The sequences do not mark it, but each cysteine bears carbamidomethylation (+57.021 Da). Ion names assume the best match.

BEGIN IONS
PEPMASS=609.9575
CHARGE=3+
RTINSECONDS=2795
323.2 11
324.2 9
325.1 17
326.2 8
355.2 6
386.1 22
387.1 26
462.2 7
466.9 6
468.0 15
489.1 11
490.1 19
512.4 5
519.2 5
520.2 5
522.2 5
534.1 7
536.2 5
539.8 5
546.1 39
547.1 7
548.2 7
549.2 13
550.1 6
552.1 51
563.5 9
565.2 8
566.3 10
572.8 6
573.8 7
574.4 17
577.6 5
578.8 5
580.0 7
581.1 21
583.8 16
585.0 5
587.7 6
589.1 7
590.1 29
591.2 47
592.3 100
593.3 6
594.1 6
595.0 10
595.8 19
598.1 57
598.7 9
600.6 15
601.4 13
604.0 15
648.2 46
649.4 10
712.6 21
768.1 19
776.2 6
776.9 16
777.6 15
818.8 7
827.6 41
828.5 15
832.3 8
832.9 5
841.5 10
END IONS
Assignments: 387.1 b4-H2O; 534.1 b5; 552.1 y14+++; 583.8 y10++; 591.2 y5; 604.0 parent-H2O+++; 648.2 y6; 712.6 y12++; 776.2 y7; 776.9 y13++ or b14++; 827.6 y14++; 841.5 b15++
Top candidate: SSTEEKFNEKGEVSEK - very high, 99%
PTMs: none
Formula: C76H122N20O32
Error: -1.5 ppm
Protein match: Outer surface protein A (ospA, P0CL66)

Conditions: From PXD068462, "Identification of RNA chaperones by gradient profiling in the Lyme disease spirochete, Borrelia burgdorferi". Sample species: Borreliella burgdorferi. Digestion enzyme: trypsin. Setup: LTQ Orbitrap Velos, CID. Fragment m/z values are accurate only to about 0.5.